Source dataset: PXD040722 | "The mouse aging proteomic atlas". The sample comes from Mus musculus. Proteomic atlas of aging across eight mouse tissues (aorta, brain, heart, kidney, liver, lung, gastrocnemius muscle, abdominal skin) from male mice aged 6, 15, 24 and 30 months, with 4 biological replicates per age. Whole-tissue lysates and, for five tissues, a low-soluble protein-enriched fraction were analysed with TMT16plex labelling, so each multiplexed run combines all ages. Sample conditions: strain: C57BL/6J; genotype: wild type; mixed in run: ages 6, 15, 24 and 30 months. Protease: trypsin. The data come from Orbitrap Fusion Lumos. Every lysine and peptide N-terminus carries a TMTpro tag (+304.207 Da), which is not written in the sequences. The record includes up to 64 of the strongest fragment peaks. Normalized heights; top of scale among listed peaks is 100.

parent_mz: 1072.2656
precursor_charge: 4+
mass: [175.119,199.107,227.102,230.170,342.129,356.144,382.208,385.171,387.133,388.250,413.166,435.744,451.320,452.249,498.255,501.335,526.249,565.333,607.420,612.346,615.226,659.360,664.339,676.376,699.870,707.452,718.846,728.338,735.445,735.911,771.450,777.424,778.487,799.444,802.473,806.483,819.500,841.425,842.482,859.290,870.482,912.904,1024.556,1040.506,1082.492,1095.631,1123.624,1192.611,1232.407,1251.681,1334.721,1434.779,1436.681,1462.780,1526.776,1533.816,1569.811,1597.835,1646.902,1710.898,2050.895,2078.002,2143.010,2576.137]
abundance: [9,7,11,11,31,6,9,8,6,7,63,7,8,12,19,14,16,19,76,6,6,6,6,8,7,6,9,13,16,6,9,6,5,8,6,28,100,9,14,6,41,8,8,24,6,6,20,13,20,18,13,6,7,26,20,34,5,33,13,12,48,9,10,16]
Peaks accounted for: y1 at 175.119, y2 at 607.420, y4 at 819.500, y7 at 1192.611, y9 at 1436.681, y9++ at 718.846, y13++ at 912.904, y15 at 2050.895, y16++ at 1082.492, y20 at 2576.137, b1 at 452.249, b2 at 565.333, b4 at 799.444, b5 at 870.482, b5++ at 435.744, b7 at 1024.556, b8 at 1123.624, b9 at 1251.681, b11 at 1526.776, b13 at 1710.898, y4-NH3 at 802.473, b2-CH4SO at 501.335, b4-CH4SO at 735.445, b5-CH4SO at 806.483, b10-CH4SO at 1334.721, b11-CH4SO at 1462.780, b12-CH4SO at 1533.816, b13-CH4SO at 1646.902, a4 at 771.450, a5 at 842.482, a8 at 1095.631, internal PE-CO at 199.107, internal PE at 227.102, internal PED at 342.129, internal PEE at 356.144, internal PGVQ at 382.208, internal PEDA at 413.166, internal PEDAI at 526.249, internal PEESGD at 615.226
Proposed peptide: M[+15.9949]LPHAPGVQM[+15.9949]QAIPEDAIPEESGDEDEEDPDKR
Confidence: 0.99
Molecular formula: C168[13C]14H287N43[15N]4O67S2
Precursor error: +1.0 ppm
Intensity explained: 76%
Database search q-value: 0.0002
Protein: Histone deacetylase 1 (Hdac1, O09106)
Taxon: Mus musculus
Observed mass: 4285.033 Da
Order taken from the database: P3-H4, P6-G7, M10-Q11, A12-I13, P14-A17, P19-E20, E21-D24, E25-D26, E27-D29, P30-D31